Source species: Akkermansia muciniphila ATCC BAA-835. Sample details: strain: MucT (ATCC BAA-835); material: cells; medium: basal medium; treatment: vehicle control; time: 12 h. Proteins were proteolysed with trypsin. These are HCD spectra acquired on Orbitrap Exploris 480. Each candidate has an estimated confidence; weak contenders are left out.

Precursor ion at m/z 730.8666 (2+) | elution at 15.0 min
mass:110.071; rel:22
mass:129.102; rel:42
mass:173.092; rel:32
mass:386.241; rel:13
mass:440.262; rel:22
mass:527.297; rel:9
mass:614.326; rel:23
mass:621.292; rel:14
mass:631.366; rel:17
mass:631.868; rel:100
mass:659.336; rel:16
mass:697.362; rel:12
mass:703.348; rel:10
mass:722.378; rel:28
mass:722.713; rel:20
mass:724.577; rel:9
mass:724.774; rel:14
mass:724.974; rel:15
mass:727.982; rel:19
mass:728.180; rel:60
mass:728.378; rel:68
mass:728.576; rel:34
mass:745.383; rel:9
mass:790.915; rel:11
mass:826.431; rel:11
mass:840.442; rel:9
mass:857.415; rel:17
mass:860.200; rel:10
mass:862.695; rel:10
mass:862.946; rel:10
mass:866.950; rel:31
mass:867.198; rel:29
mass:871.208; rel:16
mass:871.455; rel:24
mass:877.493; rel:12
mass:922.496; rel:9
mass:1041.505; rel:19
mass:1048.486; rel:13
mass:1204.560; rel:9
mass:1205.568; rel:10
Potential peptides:
  KQYPFSYEDRK (tentative)
Fragment assignments: 129.102 y1-H2O+, 1041.505 y8+, 1204.560 y9+, 1205.568 y9+ M+1
Probable co-eluting peptide: TKSAAEAPVKPQTAAEVPGTEQDSSPAPR, 4+, precursor 730.87. Ions: 440.262 y4+, 527.297 y5+, 614.326 y6+, 659.336 b7+, 857.415 y8+